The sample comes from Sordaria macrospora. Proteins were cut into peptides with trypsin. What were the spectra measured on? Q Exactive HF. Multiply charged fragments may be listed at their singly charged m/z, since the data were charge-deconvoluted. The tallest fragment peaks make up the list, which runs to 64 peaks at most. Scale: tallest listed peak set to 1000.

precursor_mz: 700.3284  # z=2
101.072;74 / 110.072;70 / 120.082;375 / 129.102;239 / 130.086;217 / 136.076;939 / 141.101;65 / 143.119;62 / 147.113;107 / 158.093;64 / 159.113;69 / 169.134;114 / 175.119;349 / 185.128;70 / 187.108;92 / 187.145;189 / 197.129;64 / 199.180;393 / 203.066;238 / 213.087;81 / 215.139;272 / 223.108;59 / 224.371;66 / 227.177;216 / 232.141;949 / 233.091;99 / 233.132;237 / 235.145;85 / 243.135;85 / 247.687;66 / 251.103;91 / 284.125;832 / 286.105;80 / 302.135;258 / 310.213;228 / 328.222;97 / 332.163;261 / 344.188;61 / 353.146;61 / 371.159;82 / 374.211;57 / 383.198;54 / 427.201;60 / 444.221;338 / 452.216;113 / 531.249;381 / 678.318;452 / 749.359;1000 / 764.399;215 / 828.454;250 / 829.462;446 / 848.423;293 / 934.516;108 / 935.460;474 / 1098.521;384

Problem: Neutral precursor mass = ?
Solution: Neutral mass: 1398.642 Da; formula: (m/z − 1.00728) × 2.

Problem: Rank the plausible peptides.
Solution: {"DSVYSVAFSPDGR": "99%"}

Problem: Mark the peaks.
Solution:
| m/z | ion |
|---|---|
| 175.119 | y1 |
| 232.141 | y2 |
| 444.221 | y4 |
| 531.249 | y5 |
| 678.318 | y6 |
| 749.359 | y7 |
| 848.423 | y8 |
| 935.460 | y9 |
| 1098.521 | y10 |
| 203.066 | b2 |
| 302.135 | b3 |
| 158.093 | y1-NH3 |
| 284.125 | b3-H2O |
| 159.113 | internal SV-CO |
| 187.108 | internal SV |
| 213.087 | internal PD |
| 223.108 | internal YS-CO |
| 233.091 | internal YS-H2O |
| 251.103 | internal YS |
| 332.163 | internal FSP |
| 120.082 | Imm-F |
| 136.076 | Imm-Y |